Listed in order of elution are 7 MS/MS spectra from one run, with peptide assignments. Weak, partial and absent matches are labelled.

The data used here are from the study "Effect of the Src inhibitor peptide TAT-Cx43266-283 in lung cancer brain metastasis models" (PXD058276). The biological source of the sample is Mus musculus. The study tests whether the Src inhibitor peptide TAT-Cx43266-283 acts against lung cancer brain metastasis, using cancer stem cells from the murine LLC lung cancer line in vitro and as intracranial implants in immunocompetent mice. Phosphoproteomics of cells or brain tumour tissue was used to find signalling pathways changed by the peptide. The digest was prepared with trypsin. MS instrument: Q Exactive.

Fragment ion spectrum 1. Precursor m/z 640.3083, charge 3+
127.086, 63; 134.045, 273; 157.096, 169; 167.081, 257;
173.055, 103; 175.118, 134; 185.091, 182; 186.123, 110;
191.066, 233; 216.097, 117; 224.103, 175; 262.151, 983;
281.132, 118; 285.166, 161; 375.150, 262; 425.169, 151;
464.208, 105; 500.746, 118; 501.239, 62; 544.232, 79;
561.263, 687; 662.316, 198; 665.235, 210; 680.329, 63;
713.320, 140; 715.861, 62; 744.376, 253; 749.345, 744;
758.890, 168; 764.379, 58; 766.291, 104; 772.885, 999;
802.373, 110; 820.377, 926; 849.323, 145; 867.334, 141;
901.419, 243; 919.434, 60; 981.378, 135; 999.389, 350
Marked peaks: none made
Call: unknown

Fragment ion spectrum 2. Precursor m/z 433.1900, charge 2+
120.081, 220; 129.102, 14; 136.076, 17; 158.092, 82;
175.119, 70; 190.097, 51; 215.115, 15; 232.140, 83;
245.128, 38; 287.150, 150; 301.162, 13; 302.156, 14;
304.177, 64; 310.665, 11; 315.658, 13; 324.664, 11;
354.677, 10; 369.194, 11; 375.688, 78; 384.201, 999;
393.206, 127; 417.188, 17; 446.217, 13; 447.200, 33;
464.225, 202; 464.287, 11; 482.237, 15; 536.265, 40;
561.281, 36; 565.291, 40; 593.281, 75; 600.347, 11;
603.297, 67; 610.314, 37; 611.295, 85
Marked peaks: y1 175.119 | y2 232.140 | b4 417.188 | y1-NH3 158.092 | y2-NH3 215.115
Call: [Gln->pyro-Glu]-QAHPGC[Carbamidomethyl]GR
Conf.: 0.45
Runners-up: other (0.55)

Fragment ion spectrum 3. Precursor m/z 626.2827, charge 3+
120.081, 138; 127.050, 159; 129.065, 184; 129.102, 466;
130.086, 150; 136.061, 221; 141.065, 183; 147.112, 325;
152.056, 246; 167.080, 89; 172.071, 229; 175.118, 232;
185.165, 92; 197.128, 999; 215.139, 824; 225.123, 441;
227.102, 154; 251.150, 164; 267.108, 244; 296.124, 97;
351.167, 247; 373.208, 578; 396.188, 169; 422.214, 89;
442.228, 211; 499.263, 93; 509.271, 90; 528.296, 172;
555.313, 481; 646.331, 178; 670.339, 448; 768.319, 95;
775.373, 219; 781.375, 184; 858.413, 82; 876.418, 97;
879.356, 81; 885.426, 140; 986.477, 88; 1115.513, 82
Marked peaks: none made
Call: none found

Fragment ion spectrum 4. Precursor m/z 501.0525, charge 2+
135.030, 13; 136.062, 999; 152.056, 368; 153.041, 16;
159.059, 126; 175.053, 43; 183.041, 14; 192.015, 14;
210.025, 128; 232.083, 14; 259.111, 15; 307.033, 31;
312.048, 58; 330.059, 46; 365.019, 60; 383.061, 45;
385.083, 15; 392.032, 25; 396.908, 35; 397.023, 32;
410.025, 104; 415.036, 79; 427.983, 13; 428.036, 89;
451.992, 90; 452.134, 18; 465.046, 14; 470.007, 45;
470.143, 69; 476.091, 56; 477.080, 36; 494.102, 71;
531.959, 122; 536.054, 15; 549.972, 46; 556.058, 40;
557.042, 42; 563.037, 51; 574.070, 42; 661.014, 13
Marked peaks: none made
Call: unidentified

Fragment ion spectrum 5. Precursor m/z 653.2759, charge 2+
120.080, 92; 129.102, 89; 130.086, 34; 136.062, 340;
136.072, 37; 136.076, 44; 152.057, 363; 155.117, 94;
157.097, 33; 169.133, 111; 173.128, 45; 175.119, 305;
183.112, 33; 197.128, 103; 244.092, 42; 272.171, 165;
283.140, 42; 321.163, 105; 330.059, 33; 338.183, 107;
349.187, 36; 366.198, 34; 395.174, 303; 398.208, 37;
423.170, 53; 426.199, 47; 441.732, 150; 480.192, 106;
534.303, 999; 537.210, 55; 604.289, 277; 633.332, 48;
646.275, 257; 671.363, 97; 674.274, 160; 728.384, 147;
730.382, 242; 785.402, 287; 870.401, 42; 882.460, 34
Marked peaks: none made
Call: none found

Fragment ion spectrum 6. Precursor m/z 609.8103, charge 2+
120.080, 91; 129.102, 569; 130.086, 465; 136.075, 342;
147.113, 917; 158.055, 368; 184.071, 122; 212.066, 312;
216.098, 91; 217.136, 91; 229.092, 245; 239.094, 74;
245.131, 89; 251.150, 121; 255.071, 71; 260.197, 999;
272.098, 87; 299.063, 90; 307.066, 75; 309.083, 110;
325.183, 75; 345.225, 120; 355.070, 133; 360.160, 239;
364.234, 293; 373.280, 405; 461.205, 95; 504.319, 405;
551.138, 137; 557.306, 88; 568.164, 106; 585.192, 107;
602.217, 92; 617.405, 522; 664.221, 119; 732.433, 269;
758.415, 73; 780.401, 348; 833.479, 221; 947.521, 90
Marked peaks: none made
Call: no confident match

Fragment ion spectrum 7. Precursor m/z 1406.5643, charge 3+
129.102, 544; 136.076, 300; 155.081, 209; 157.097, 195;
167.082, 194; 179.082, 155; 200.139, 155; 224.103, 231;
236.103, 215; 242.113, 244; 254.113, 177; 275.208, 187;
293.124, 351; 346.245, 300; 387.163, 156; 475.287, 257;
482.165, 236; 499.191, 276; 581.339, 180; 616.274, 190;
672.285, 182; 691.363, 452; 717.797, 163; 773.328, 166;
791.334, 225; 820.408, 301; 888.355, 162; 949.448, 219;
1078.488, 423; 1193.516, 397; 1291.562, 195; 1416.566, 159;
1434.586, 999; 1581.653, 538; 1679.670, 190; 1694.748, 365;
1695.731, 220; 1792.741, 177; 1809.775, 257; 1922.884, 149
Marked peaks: none made
Call: no confident match